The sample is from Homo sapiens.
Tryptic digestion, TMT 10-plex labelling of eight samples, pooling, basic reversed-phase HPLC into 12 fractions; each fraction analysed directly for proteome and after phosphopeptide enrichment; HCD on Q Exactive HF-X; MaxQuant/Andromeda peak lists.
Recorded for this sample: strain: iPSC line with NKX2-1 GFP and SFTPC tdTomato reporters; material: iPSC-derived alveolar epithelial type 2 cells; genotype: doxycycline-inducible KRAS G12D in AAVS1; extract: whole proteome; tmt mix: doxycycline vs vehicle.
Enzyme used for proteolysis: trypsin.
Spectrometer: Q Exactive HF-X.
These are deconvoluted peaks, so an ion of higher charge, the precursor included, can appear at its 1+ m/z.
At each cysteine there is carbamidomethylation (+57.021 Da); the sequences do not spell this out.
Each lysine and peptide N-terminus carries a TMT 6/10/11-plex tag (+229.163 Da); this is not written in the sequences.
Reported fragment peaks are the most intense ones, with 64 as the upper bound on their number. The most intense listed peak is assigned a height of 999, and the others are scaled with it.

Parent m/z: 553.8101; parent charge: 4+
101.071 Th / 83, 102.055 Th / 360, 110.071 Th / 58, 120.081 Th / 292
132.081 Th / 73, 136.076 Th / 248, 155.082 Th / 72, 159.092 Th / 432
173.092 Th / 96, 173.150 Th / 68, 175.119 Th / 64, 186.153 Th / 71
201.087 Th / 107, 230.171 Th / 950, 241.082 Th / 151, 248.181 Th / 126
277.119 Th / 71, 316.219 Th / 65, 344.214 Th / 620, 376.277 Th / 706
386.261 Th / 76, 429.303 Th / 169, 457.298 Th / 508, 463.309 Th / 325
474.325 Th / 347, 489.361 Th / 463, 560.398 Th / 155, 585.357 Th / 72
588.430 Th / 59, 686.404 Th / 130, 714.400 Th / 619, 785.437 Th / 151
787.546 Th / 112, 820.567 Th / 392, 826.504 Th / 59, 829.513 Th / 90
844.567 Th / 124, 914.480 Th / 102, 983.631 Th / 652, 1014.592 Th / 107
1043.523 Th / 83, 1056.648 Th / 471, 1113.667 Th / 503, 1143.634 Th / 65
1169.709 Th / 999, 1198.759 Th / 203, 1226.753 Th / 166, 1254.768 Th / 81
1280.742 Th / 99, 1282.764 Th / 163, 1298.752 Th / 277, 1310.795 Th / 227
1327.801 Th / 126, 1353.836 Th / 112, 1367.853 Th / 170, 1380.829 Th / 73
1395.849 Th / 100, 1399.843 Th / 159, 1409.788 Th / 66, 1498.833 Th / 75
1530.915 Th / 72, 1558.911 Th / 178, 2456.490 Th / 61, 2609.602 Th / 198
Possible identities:
- NLQEAEEWYKSK, secure
Chemical formula: C92[13C]12H161N20[15N]3O29
Monoisotopic mass: 2211.2144 Da
Mass error: -1.4 ppm
Cleavages seen: 11 of 11
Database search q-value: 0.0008
Interpreted peaks:
| m/z | ion |
|---|---|
| 1169.709 | y(5) |
| 230.171 | cleaved tag |
| 376.277 | y(1) |
| 983.631 | y(4) |
| 344.214 | b(1) |
| 714.400 | b(4) |
| 457.298 | b(2) |
| 159.092 | immonium W |
| 820.567 | y(3) |
| 102.055 | immonium E |
| 463.309 | y(2) |
| 1298.752 | y(6) |
| 136.076 | immonium Y |
| 429.303 | a(2) |
| 785.437 | b(5) |
| 686.404 | a(4) |
| 201.087 | int. EA |
| 914.480 | b(6) |
| 1280.742 | y(6)-18 |
| 173.092 | int. EA-28 |
| 1043.523 | b(7) |
| 101.071 | immonium Q |
| 1498.833 | y(8) |
| 585.357 | b(3) |
| 1409.788 | y(7)-18 |
| 316.219 | a(1) |